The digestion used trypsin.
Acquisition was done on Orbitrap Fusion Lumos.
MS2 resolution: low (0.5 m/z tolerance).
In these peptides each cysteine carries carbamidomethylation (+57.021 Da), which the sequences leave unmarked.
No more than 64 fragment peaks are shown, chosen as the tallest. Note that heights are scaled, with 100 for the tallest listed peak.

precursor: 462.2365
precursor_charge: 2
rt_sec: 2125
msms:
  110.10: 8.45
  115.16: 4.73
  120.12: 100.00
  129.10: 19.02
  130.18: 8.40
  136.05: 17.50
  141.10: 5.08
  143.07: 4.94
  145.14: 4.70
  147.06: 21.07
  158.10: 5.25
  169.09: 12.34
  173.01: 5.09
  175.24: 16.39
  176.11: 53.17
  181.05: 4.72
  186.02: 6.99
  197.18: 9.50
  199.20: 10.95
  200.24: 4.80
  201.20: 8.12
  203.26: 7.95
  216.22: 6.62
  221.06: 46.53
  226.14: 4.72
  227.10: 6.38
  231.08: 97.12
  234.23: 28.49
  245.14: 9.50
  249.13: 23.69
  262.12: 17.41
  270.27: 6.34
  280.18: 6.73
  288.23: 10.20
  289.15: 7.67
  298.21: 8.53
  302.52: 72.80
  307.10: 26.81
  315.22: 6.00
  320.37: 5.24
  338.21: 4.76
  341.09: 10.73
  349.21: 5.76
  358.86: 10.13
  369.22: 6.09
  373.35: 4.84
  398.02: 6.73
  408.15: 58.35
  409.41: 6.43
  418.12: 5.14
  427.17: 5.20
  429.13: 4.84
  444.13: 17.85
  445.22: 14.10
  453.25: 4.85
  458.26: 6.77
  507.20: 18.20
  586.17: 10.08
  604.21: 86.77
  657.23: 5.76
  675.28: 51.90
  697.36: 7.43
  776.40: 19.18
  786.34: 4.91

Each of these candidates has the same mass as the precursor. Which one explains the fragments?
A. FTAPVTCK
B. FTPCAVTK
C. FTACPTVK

Option A.

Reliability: 99%
Assignments: 129.10 is y1-H2O, 147.06 is y1, 221.06 is a2, 231.08 is b2-H2O, 249.13 is b2, 302.52 is y5^2, 307.10 is y2, 338.21 is y6^2, 408.15 is y3, 453.25 is precursor-H2O^2, 507.20 is y4, 604.21 is y5, 657.23 is y6-H2O, 675.28 is y6, 776.40 is y7